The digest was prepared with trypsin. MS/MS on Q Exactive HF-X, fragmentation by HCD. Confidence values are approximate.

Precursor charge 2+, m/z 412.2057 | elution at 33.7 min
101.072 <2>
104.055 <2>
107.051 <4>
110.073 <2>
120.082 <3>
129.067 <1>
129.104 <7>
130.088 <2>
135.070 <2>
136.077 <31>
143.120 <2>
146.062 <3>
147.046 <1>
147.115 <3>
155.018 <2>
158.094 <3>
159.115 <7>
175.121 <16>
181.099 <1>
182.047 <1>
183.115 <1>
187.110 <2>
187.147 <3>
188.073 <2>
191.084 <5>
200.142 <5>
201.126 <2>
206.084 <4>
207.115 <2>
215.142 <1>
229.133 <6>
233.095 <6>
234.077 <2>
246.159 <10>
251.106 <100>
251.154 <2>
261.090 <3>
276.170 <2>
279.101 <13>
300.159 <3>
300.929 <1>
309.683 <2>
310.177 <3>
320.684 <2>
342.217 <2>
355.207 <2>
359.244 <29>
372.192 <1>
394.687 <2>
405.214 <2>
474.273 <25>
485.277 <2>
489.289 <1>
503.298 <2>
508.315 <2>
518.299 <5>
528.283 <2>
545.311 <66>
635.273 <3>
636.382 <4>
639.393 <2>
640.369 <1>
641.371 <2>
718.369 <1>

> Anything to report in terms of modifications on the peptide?
No modifications to list.

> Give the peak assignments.
imm(Y) 136.077, y1-NH3 158.094, y1 175.121, y2-NH3 229.133, y2 246.159, a2 251.106, b2-H2O 261.090, b2 279.101, ADI internal 300.159, y3-NH3 342.217, y3 359.244, y4 474.273, y5-NH3 528.283, y5 545.311

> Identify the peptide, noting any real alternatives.
DYADIAR
Confidence in the match: 99%
Next best: n/a